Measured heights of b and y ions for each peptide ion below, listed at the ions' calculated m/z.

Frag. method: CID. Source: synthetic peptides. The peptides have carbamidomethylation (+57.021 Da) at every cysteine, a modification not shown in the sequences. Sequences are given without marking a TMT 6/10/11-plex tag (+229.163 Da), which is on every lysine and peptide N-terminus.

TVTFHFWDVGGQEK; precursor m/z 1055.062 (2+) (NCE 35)
<peaks>
• (331.218 4) [b1]
• (376.276 14) [y1]
• (430.286 10) [b2]
• (505.318 8) [y2]
• (531.334 18) [b3]
• (632.322 4) [b8 2+]
• (633.377 3) [y3]
• (678.402 23) [b4]
• (690.398 10) [y4]
• (716.365 2) [y10 2+]
• (747.420 39) [y5]
• (789.899 1) [y11 2+]
• (815.461 37) [b5]
• (840.423 1) [y12 2+]
• (846.488 100) [y6]
• (867.428 2) [b13 2+]
• (889.957 3) [y13 2+]
• (961.515 32) [y7]
• (962.530 38) [b6]
• (1147.594 46) [y8]
• (1148.609 30) [b7]
• (1263.636 72) [b8]
• (1294.663 41) [y9]
• (1362.704 17) [b9]
• (1419.726 5) [b10]
• (1431.722 31) [y10]
• (1476.747 3) [b11]
• (1578.790 12) [y11]
• (1604.806 4) [b12]
• (1679.838 11) [y12]
• (1733.849 7) [b13]
• (1778.906 3) [y13]
</peaks>

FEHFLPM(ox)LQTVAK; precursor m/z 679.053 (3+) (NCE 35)
<peaks>
• (322.174 4) [b3 2+]
• (376.276 16) [y1]
• (377.239 4) [b1]
• (395.708 7) [b4 2+]
• (447.313 66) [y2]
• (452.250 7) [b5 2+]
• (500.776 4) [b6 2+]
• (506.281 2) [b2]
• (546.381 29) [y3]
• (566.833 100) [y8 2+]
• (574.294 38) [b7 2+]
• (623.376 11) [y9 2+]
• (630.836 44) [b8 2+]
• (643.340 15) [b3]
• (647.429 38) [y4]
• (694.865 35) [b9 2+]
• (696.910 3) [y10 2+]
• (745.389 27) [b10 2+]
• (775.488 19) [y5]
• (790.409 12) [b4]
• (794.923 24) [b11 2+]
• (830.442 24) [b12 2+]
• (888.572 14) [y6]
• (903.493 68) [b5]
• (1132.660 1) [y8]
• (1147.581 1) [b7]
• (1260.665 3) [b8]
</peaks>

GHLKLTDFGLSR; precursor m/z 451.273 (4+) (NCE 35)
<peaks>
• (212.629 3) [b2 2+]
• (262.151 5) [y2]
• (269.171 4) [b3 2+]
• (290.166 5) [y5 2+]
• (298.869 41) [b4 3+]
• (336.564 31) [b5 3+]
• (370.246 15) [b6 3+]
• (375.235 7) [y3]
• (398.203 1) [y7 2+]
• (408.589 100) [b7 3+]
• (424.251 16) [b2]
• (432.257 28) [y4]
• (457.611 2) [b8 3+]
• (476.619 11) [b9 3+]
• (504.342 9) [b5 2+]
• (514.313 2) [b10 3+]
• (537.335 2) [b3]
• (543.324 2) [b11 3+]
• (554.866 6) [b6 2+]
• (579.325 23) [y5]
• (612.379 20) [b7 2+]
• (633.374 7) [y9 2+]
• (685.913 3) [b8 2+]
• (689.916 2) [y10 2+]
• (694.352 18) [y6]
• (714.424 2) [b9 2+]
• (795.400 8) [y7]
• (908.484 2) [y8]
</peaks>

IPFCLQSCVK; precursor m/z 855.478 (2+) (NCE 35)
<peaks>
• (343.254 30) [b1]
• (376.276 10) [y1]
• (475.344 4) [y2]
• (562.294 1) [y7 2+]
• (587.375 2) [b3]
• (635.375 7) [y3]
• (684.354 28) [y9 2+]
• (722.407 14) [y4]
• (747.406 4) [b4]
• (963.549 7) [y6]
• (988.549 4) [b6]
• (1075.581 2) [b7]
• (1123.580 7) [y7]
• (1235.611 2) [b8]
• (1270.649 2) [y8]
• (1334.680 5) [b9]
• (1367.701 100) [y9]
</peaks>

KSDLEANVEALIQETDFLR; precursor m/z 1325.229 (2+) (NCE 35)
<peaks>
• (435.271 29) [y3]
• (550.298 2) [y4]
• (587.428 18) [b1]
• (651.346 11) [y5]
• (674.460 6) [b2]
• (717.385 3) [y12 2+]
• (722.906 6) [b9 2+]
• (758.425 14) [b10 2+]
• (780.389 5) [y6]
• (789.487 96) [b3]
• (814.967 9) [b11 2+]
• (871.509 6) [b12 2+]
• (874.447 4) [y15 2+]
• (902.571 16) [b4]
• (908.447 20) [y7]
• (935.538 5) [b13 2+]
• (1000.059 6) [b14 2+]
• (1021.531 20) [y8]
• (1031.614 45) [b5]
• (1050.583 2) [b15 2+]
• (1102.651 18) [b6]
• (1108.097 8) [b16 2+]
• (1134.615 16) [y9]
• (1181.631 14) [b17 2+]
• (1205.652 49) [y10]
• (1216.694 25) [b7]
• (1238.173 20) [b18 2+]
• (1315.762 12) [b8]
• (1334.695 12) [y11]
• (1433.763 15) [y12]
• (1444.805 48) [b9]
• (1515.842 24) [b10]
• (1547.806 13) [y13]
• (1618.844 50) [y14]
• (1628.926 28) [b11]
• (1742.010 29) [b12]
• (1747.886 13) [y15]
• (1860.970 100) [y16]
• (1870.069 14) [b13]
• (1975.997 11) [y17]
• (1999.111 13) [b14]
</peaks>

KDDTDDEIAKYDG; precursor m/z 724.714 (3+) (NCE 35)
<peaks>
• (294.218 2) [b1 2+]
• (351.731 22) [b2 2+]
• (409.245 62) [b3 2+]
• (459.768 4) [b4 2+]
• (512.779 2) [y7 2+]
• (517.282 40) [b5 2+]
• (570.293 4) [y8 2+]
• (574.795 100) [b6 2+]
• (587.428 10) [b1]
• (639.317 50) [b7 2+]
• (678.330 6) [y10 2+]
• (695.859 42) [b8 2+]
• (702.455 6) [b2]
• (711.387 12) [y4]
• (731.377 6) [b9 2+]
• (782.425 26) [y5]
• (817.482 2) [b3]
• (895.509 10) [y6]
• (910.006 6) [b10 2+]
• (991.538 24) [b11 2+]
• (1024.551 26) [y7]
• (1139.578 14) [y8]
• (1148.583 2) [b6]
• (1277.626 2) [b7]
• (1355.653 8) [y10]
• (1470.680 2) [y11]
</peaks>